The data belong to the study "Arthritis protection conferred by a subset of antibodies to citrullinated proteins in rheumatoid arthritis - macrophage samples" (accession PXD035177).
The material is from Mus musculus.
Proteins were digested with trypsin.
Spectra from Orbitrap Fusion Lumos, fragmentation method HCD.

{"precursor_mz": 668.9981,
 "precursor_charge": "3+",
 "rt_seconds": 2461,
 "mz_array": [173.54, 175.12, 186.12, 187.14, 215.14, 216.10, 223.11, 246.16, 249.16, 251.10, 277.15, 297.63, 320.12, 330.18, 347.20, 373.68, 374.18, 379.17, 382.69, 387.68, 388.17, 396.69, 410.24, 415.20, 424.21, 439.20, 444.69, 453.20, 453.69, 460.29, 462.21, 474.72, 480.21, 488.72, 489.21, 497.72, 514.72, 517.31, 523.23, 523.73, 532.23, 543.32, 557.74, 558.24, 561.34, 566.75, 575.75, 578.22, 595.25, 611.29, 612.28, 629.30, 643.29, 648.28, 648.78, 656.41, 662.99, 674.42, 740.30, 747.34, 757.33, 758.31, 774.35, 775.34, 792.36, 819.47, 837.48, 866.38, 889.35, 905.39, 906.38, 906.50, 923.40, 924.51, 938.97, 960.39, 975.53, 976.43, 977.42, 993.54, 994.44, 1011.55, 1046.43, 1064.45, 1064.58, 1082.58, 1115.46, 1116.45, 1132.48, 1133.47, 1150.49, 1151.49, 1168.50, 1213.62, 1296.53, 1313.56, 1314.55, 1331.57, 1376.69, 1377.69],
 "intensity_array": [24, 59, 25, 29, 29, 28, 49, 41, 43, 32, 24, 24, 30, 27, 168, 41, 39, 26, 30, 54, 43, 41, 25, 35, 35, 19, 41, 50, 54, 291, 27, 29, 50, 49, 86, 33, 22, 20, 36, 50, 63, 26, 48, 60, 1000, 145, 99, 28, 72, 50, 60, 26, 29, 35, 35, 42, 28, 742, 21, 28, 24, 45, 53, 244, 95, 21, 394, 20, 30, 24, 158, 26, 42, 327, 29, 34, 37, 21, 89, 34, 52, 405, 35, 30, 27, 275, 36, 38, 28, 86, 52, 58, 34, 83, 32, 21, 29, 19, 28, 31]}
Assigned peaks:
- y1+, 175.12
- internal LT-CO, 187.14
- internal LT, 215.14
- b2+, 216.10
- internal SY-CO, 223.11
- y2+, 246.16
- internal YL-CO, 249.16
- internal SY, 251.10
- internal YL, 277.15
- y3-NH3+, 330.18
- y3+, 347.20
- b6-H2O++, 387.68
- b6-NH3++, 388.17
- b6++, 396.69
- y7-H2O++, 410.24
- b7-H2O++, 453.20
- b7-NH3++, 453.69
- y4+, 460.29
- b7++, 462.21
- b8-H2O++, 488.72
- b8-NH3++, 489.21
- b8++, 497.72
- b9-H2O++, 532.23
- y5-H2O+, 543.32
- y5+, 561.34
- b10-H2O++, 575.75
- b5-H2O+, 611.29
- b5-NH3+, 612.28
- b5+, 629.30
- y6-H2O+, 656.41
- p-H2O+++, 662.99
- y6+, 674.42
- b6-H2O+, 774.35
- b6-NH3+, 775.34
- b6+, 792.36
- y7-H2O+, 819.47
- y7+, 837.48
- b7-H2O+, 905.39
- b7-NH3+, 906.38
- y8-H2O+, 906.50
- b7+, 923.40
- y8+, 924.51
- y16++, 938.97
- b8-H2O+, 976.43
- b8-NH3+, 977.42
- y9-H2O+, 993.54
- b8+, 994.44
- y9+, 1011.55
- b9-NH3+, 1064.45
- y10-H2O+, 1064.58
- y10+, 1082.58
- b10-H2O+, 1150.49
- b10-NH3+, 1151.49
- b10+, 1168.50
- y11+, 1213.62
- b11-H2O+, 1313.56
- b11-NH3+, 1314.55
- b11+, 1331.57
- y12+, 1376.69
- y12+ iso1, 1377.69
Top candidate: QSNNK(cam)YMASSYLTLTAR
Confidence in the match: likely
Observed mass: 2003.972 Da